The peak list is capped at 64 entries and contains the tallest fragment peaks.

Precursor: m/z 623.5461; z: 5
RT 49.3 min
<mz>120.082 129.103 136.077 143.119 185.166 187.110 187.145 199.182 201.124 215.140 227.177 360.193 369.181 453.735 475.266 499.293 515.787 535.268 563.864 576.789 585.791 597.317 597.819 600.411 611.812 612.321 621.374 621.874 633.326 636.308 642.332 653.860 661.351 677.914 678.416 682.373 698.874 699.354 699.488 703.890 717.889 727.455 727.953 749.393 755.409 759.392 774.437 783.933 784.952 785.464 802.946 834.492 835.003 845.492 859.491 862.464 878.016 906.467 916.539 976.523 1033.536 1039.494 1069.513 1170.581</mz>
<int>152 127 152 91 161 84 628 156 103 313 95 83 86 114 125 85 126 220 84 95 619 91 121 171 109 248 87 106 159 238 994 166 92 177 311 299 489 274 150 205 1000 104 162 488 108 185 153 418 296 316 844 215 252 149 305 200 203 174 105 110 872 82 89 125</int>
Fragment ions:
475.266 y4
612.321 y5 +H
759.392 y6 +F
906.467 y7 +F
453.735 y7++
1069.513 y8 +Y
535.268 y8++
1170.581 y9 +T
585.791 y9++
642.332 y10++ +L
698.874 y11++ +I
755.409 y12++ +L
783.933 y13++ +G
515.787 b10++
597.317 b11++ +Y
653.860 b12++ +I
682.373 b13++ +G
717.889 b14++ +A
774.437 b15++ +I
802.946 b16++ +G
859.491 b17++ +L
129.103 y1-H2O
576.789 y9-H2O++
633.326 y10-H2O++
185.166 a2
187.145 internal LT-CO
199.182 internal LI-CO
215.140 internal LT
227.177 internal LI
120.082 F immonium
136.077 Y immonium
597.819 b11++ 13C
Likeliest peptide: LVGGHKMGHIYIGAIGLILTYFFHGRDK (high, 99%)
Calculated monoisotopic mass: 3112.6797 Da
Error: +4.6 ppm
Bond coverage: 15 of 27
Taxon: Nitratidesulfovibrio vulgaris
Precursor neutral mass: 3112.694 Da
Order not shown by the fragments: L1-I10, G25-K28

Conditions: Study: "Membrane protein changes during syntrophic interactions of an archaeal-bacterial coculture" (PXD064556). Species listed for the study: Nitratidesulfovibrio vulgaris str. Hildenborough and Methanococcus maripaludis S2. The study examines how membrane proteins change when the methanogenic archaeon Methanococcus maripaludis grows in syntrophic coculture with the bacterium Desulfovibrio vulgaris. Monocultures of each partner and cocultures were grown anaerobically in CCMA medium to stationary phase, in 5 biological replicates each, and analysed by label-free proteomics. Digestion: trypsin. Precursors were fragmented using HCD; instrument: Orbitrap Exploris 480.